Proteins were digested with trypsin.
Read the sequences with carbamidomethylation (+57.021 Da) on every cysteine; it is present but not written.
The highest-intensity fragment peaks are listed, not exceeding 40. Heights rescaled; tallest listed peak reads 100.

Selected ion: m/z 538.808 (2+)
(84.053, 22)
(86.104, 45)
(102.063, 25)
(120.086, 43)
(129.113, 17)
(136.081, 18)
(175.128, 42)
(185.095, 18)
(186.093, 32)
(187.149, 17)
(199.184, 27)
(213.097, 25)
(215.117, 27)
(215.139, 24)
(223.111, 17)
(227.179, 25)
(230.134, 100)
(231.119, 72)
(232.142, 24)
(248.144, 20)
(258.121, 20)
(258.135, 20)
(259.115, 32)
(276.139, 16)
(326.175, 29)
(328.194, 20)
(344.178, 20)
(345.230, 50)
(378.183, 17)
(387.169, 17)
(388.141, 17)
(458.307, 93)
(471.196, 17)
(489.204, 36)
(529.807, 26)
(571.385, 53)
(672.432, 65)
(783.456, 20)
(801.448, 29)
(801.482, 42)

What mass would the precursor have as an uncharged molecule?
1075.601 Da, which is the difference m/z − 1.00728 multiplied by 2.

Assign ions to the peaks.
232.142 -> y(2) +GR, 345.230 -> y(3) +L, 458.307 -> y(4) +I, 571.385 -> y(5) +L, 672.432 -> y(6) +T, 801.482 -> y(7) +E, 276.139 -> b(2) +QF, 215.117 -> y(2)-NH3, 328.194 -> y(3)-NH3, 783.456 -> y(7)-H2O, 258.121 -> b(2)-H2O, 259.115 -> b(2)-NH3, 387.169 -> b(3)-H2O, 388.141 -> b(3)-NH3, 489.204 -> b(4)-NH3, 248.144 -> a(2), 529.807 -> p-H2O++, 199.184 -> int. LI-CO, 215.139 -> int. TL, 227.179 -> int. LI, 326.175 -> int. ETL-H2O, 344.178 -> int. ETL, 129.113 -> R immonium

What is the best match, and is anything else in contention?
QFETLILGR (prob. 0.99)